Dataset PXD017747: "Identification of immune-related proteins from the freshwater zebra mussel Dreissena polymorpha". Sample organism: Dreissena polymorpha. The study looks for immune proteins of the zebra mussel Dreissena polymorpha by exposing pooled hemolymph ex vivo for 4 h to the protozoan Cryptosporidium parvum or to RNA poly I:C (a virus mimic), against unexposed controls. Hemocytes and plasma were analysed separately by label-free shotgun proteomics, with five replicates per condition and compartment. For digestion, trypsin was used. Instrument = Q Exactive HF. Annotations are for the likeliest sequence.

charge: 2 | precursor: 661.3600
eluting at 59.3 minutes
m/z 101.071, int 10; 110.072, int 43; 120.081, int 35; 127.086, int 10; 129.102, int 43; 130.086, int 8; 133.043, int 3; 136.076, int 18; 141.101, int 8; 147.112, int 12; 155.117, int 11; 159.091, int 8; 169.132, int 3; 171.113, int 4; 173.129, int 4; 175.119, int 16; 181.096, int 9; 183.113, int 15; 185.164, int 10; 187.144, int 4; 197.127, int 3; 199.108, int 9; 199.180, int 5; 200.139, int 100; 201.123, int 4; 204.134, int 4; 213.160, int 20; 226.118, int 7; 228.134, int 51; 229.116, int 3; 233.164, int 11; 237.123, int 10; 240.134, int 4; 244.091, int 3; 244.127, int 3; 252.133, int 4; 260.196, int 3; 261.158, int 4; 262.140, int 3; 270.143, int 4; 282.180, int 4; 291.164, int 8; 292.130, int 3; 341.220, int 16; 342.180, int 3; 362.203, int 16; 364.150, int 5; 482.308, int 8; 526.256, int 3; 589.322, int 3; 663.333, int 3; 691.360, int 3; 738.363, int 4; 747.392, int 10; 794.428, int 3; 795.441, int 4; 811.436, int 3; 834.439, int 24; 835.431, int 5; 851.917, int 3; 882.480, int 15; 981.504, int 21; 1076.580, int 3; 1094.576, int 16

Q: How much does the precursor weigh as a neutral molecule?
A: 1320.705 Da = 2 × (m/z − 1.00728).

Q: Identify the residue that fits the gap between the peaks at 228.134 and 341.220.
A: Gap of 113.086 observed, consistent with residue mass 113.084 for leucine or isoleucine (L/I).

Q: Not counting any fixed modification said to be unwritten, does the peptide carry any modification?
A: Negative.

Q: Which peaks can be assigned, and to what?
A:
y1 +K 147.112
y2 +G 204.134
y3 +S 291.164
y4 +A 362.203
y6 +NI 589.322
y8 +GT 747.392
y9 +S 834.439
y10 +F 981.504
y11 +L 1094.576
b2 +NI 228.134
b3 +L 341.220
y1-H2O 129.102
y1-NH3 130.086
y11-H2O 1076.580
a2 200.139
LF-CO internal 233.164
LF internal 261.158
FSG internal 292.130
immonium F 120.081

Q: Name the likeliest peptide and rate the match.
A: {"NILFSGTNIASGK": "firm"}

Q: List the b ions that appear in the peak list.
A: b2 and b3.

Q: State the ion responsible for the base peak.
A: The peak at m/z 200.139 is a2: the first 2 residues (NI), charge 1+, minus CO.

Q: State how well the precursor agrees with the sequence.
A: That is an error of +1.3 ppm, since the calculated m/z is 661.3592.

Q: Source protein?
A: P-type Ca(2+) transporter (DPMN_011761, A0A9D4N6R8), residues 133 to 145.